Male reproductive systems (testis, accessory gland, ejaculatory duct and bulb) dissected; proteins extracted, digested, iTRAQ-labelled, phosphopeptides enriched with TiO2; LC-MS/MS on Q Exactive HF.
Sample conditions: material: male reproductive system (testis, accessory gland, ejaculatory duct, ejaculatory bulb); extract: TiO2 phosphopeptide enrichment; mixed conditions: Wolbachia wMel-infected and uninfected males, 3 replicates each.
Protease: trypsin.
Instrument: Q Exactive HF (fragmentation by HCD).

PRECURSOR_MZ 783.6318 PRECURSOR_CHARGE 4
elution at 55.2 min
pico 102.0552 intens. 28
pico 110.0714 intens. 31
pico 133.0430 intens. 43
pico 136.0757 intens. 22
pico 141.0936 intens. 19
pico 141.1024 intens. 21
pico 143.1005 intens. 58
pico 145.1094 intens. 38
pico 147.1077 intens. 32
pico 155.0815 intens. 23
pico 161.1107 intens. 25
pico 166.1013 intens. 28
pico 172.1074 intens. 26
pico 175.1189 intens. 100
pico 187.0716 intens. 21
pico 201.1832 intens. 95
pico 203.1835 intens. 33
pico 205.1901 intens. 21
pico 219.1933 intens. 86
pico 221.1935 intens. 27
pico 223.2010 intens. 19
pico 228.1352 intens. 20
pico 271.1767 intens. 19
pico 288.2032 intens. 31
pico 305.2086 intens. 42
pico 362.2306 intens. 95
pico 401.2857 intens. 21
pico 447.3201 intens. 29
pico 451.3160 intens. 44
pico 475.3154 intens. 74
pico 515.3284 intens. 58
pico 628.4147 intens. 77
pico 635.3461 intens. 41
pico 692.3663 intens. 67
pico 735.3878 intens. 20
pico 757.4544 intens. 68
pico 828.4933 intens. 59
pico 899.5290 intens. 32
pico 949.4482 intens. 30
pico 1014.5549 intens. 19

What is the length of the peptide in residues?
24 residues in total.

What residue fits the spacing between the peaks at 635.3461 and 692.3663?
The spacing of 57.0202 matches glycine (G), whose residue mass is 57.0215.

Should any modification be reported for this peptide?
Yes, modified as follows: an iTRAQ 8-plex tag on the N-terminus, carbamidomethylation on C3, carbamidomethylation on C6, phosphorylation on S8 and an iTRAQ 8-plex tag on K9.

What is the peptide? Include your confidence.
[iTRAQ8plex]-GIC[Carbamidomethyl]GPC[Carbamidomethyl]PS[Phospho]K[iTRAQ8plex]GGDGDADAAELNLLR (99%)

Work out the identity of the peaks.
175.1189 (y1); 362.2306 (b1); 628.4147 (y5); 475.3154 (b2); 757.4544 (y6); 692.3663 (b4); 828.4933 (y7); 515.3284 (y4); 133.0430 (imm(C(cam))); 635.3461 (b3); 899.5290 (y8); 288.2032 (y2); 949.4482 (b6); 447.3201 (a2); 102.0552 (imm(E)); 155.0815 (GP internal); 401.2857 (y3); 187.0716 (DA internal); 228.1352 (LN internal); 271.1767 (y2-NH3); 1014.5549 (y9)

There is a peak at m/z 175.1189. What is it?
The ion y1 gives the peak at m/z 175.1189; it corresponds to the last residue (R), charge 1+.